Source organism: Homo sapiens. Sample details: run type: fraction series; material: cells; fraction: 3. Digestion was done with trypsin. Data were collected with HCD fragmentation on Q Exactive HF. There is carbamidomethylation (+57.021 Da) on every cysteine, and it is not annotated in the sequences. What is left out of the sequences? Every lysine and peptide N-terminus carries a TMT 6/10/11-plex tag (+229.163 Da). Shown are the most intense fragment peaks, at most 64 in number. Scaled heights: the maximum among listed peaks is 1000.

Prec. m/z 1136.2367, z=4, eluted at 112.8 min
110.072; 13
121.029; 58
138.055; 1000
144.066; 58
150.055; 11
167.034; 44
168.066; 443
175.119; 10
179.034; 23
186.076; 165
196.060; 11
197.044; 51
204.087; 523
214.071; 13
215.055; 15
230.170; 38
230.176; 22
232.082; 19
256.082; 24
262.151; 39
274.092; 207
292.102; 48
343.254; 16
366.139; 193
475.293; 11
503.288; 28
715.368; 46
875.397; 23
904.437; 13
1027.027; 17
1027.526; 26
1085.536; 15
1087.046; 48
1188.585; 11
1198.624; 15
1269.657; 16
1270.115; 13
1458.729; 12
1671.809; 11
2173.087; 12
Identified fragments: 138.055: HexNAc fragment oxonium | 144.066: HexNAc fragment oxonium | 168.066: HexNAc-2H2O oxonium | 175.119: y1 | 186.076: HexNAc-H2O oxonium | 204.087: HexNAc oxonium | 230.170: whole tag | 262.151: y2 | 274.092: NeuAc-H2O oxonium | 292.102: NeuAc oxonium | 343.254: b1 | 366.139: HexHexNAc oxonium | 475.293: a2 | 503.288: b2 | 715.368: b4 | 875.397: b5 | 1085.536: b7 | 1087.046: Y1 2+ | 1188.585: Y2 2+ | 1198.624: b8 | 1269.657: b9 | 2173.087: Y1
Proposed peptide: LCPDCPLLAPLN[+2569.9046]DSR as its M+2 isotope (confidence 90%)
Chemical formula: C179[13C]4H300N29[15N]O97S2
Matched intensity: 88%
Observed mass: 4540.918 Da (M+2 peak)